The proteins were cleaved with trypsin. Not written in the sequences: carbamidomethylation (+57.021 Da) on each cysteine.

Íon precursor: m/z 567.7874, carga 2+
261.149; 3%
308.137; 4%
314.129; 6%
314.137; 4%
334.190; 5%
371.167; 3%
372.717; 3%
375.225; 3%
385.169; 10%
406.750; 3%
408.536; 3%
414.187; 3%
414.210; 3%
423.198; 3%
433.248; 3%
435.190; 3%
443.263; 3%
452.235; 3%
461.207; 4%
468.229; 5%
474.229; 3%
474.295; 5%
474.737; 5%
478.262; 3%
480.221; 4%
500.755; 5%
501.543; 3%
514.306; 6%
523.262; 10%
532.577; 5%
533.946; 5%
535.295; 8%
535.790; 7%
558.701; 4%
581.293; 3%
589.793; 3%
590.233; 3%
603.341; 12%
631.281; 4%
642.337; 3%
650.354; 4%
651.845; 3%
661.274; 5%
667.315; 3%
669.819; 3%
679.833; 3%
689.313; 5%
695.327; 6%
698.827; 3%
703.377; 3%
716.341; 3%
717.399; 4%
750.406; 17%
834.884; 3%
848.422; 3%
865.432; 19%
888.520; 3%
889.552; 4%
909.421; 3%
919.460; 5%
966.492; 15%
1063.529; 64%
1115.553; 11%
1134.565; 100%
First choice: APTDFEVTVR
Chance of being right: 99%
Could also be: none found
Molecular formula: C50H79N13O17; Theoretical neutral mass: 1133.5717 Da; Intensity explained: 58%; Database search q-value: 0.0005; Measured neutral mass: 1133.560 Da
Annotation:
314.129: PTD internal
375.225: y3
385.169: b4
474.295: y4
474.737: y8-H2O++
523.262: y9-H2O++
603.341: y5
661.274: b6
750.406: y6
865.432: y7
966.492: y8
1063.529: y9
1134.565: p